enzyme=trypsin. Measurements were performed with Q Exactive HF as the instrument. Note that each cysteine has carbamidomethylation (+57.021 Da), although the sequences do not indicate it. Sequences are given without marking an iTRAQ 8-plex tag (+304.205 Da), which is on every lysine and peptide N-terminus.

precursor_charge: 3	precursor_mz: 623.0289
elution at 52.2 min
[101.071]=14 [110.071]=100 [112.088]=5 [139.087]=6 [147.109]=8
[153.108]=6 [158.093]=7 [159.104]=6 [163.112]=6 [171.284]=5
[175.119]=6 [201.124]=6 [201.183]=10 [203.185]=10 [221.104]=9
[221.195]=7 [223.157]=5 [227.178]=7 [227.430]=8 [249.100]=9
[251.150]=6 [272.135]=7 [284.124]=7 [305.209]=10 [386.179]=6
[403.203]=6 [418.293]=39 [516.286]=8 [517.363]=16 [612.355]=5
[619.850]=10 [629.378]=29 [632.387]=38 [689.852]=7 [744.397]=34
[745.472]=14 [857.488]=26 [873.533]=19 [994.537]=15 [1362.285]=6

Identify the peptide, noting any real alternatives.
- LVN(+0.98)LQHLDLLNNR (confidence 0.99)

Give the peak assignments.
101.071 imm. Q | 110.071 imm. H | 112.088 imm. R-NH3 | 158.093 y(1)-NH3 | 175.119 y(1) | 251.150 int(HL) | 272.135 y(2)-NH3 | 305.209 tag ion | 386.179 y(3)-NH3 | 403.203 y(3) | 418.293 b(1) | 516.286 y(4) | 517.363 b(2) | 619.850 b(8)²⁺ | 629.378 y(5) | 632.387 b(3) | 744.397 y(6) | 745.472 b(4) | 857.488 y(7) | 873.533 b(5) | 994.537 y(8)

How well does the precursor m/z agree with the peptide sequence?
The expected m/z is 623.0283, making the error +1.0 ppm.